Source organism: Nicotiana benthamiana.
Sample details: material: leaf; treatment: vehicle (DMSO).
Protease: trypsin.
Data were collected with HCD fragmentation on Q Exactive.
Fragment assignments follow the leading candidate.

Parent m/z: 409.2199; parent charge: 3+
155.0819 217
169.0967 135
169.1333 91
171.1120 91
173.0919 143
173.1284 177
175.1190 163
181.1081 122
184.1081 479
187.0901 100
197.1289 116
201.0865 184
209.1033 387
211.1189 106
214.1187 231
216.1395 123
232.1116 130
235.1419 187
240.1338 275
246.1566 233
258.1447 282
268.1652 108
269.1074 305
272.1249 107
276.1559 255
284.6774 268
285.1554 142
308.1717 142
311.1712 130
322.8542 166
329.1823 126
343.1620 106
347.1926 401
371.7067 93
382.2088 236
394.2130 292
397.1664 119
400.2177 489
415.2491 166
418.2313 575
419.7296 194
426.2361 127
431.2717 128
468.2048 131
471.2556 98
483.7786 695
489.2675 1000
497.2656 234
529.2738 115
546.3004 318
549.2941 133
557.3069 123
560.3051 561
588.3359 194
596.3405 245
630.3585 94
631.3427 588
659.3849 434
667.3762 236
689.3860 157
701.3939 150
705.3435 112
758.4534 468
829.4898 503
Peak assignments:
ion	m/z
y3 +RQK	431.2717
y3 2+	216.1395
y4 +D	546.3004
y5 +I	659.3849
y6 +V	758.4534
y7 +A	829.4898
y7 2+	415.2491
y8 2+ +H	483.7786
y8 3+	322.8542
y9 2+ +M	549.2941
b3 +[Carbamidomethyl]-AMH	397.1664
b4 +A	468.2048
y2-NH3	258.1447
y4-NH3	529.2738
a2	232.1116
HAV internal	308.1717
First choice: [Carbamidomethyl]-AMHAVIDRQK
Assignment confidence: leaning, 75%
Observed mass: 1224.638 Da